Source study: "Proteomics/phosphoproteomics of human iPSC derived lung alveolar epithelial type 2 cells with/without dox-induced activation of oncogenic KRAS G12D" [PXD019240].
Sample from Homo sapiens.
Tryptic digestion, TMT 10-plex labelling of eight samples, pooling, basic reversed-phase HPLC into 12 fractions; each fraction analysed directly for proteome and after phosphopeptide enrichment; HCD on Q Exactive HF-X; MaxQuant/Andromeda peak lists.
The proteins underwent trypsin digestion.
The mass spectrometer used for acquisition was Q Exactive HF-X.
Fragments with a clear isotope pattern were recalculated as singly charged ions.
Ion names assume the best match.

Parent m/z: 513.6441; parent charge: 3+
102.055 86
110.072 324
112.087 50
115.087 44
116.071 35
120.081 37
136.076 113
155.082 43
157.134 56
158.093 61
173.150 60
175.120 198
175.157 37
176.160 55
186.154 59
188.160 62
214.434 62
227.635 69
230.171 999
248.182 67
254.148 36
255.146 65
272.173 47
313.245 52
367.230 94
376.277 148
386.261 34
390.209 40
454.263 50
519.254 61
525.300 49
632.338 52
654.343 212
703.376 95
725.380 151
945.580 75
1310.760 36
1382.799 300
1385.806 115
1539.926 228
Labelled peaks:
102.06	E immonium
230.17	tag ion
376.28	y1
First choice: [TMT6plex]-C[Carbamidomethyl]SK[TMT6plex]ESLK[TMT6plex]
Confidence: low, 60%
Could also be: another sequence or form (low, 40%)